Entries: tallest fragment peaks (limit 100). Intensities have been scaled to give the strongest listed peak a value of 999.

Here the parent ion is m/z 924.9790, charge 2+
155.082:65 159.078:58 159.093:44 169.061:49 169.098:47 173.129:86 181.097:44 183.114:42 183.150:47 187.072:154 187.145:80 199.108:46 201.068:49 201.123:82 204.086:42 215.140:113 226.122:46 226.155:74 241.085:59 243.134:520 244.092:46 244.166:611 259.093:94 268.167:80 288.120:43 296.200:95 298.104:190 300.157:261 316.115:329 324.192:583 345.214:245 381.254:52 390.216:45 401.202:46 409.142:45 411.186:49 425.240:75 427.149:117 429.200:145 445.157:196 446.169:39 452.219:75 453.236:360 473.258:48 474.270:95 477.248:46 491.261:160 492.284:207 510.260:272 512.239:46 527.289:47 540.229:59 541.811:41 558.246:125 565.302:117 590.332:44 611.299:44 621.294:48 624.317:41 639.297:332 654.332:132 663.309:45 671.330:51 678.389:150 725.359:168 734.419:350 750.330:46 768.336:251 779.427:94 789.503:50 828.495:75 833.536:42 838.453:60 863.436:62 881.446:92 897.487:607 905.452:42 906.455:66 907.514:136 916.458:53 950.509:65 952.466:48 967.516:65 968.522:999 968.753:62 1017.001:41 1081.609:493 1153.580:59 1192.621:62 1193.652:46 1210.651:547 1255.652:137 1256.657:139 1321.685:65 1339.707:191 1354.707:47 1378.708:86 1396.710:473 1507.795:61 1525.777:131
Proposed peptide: (pyro)-QVLEGEEIAYK(gg)FTPK
Match confidence: firm, 99%
Molecular formula: C85H129N19O27 | Error: +7.0 ppm | Taxon: Homo sapiens | Neutral mass: 1847.943 Da
Ions assigned: 159.078 EG-CO internal; 169.061 EG-H2O internal; 181.097 TP-H2O internal; 183.114 a2; 187.072 EG internal; 199.108 TP internal; 215.140 LE-CO internal; 226.155 y2-H2O; 243.134 LE internal; 244.166 y2; 259.093 EE internal; 296.200 a3; 298.104 EGE-H2O internal; 300.157 LEG internal; 316.115 EGE internal; 324.192 b3; 345.214 y3; 390.216 K(gg)F internal; 425.240 a4; 429.200 LEGE internal; 445.157 EGEE internal; 453.236 b4; 474.270 y4-H2O; 477.248 AYK(gg) internal; 491.261 K(gg)FT internal; 492.284 y4; 510.260 b5; 590.332 IAYK(gg) internal; 621.294 b6-H2O; 624.317 AYK(gg)F internal; 639.297 b6; 734.419 y5; 750.330 b7-H2O; 768.336 b7; 897.487 y6; 916.458 p-NH3²⁺; 950.509 y7-H2O; 952.466 b9; 968.522 y7; 1081.609 y8; 1192.621 y9-H2O; 1210.651 y9; 1321.685 y10-H2O; 1339.707 y10; 1378.708 y11-H2O; 1396.710 y11; 1525.777 y12

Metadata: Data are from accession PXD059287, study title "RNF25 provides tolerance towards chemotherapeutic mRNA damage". Species of origin: Homo sapiens. Sample details: strain: HAP1; material: cells; dose: 5 µM; time: 4 hours; extract: diGly (ubiquitin remnant) peptide enrichment. Enzymatic digestion was performed using trypsin. Note that the data were acquired on Q Exactive Plus with HCD fragmentation.